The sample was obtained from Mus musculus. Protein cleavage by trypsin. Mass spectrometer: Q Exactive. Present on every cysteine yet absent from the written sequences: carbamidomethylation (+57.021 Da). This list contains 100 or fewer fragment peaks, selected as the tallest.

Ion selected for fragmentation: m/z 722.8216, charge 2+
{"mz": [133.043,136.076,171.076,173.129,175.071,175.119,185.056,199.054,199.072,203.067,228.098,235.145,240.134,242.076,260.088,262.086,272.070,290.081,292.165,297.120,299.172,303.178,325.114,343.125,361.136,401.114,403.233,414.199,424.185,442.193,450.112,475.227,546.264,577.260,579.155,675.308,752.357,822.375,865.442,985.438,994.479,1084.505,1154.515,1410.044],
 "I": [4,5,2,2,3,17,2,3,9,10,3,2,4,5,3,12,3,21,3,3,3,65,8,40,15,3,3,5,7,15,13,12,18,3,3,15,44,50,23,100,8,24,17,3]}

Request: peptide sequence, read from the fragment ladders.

With a charge of 2+, the precursor at m/z 722.8216 amounts to 1443.629 Da as a neutral molecule.

Starting from water plus a proton (19.018), the y series reads from the C-terminus:
y1 175.119: +156.101 = R
y2 303.178: +128.059 = Q
y4 475.227: +172.049 = perhaps D + G (order unknown)
y5 546.264: +71.037 = A
y6 675.308: +129.044 = E
y7 822.375: +147.067 = F
y8 985.438: +163.063 = Y
y9 1084.505: +99.067 = V
Interval from the last y ion to the full peptide (MH+): 360.13 = residues left unassigned

b ladder, read from the N-terminal end, beginning with a proton (1.007):
b2 203.067: +202.060 = perhaps A + M, or D + S (order unknown)
b3 260.088: +57.021 = G
b4 361.136: +101.048 = T

Sequence with mass gaps: [202.060 Da]GTVYFEA[172.049 Da]QR.

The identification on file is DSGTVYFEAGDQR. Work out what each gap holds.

Gap 202.060 -> DS (202.059)
Gap 172.049 -> GD (172.048)
Calculated mass 1443.627 Da; observed 1443.629 Da.

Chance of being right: 0.99
Peaks accounted for:
985.44 → y8+
303.18 → y2+
822.38 → y7+
343.13 → b4-H2O+
1084.51 → y9+
546.26 → y5+
175.12 → y1+
361.14 → b4+
675.31 → y6+
442.19 → b5-H2O+
475.23 → y4+
203.07 → b2+
242.08 → b3-H2O+
136.08 → immonium Y
175.07 → a2+
260.09 → b3+
185.06 → b2-H2O+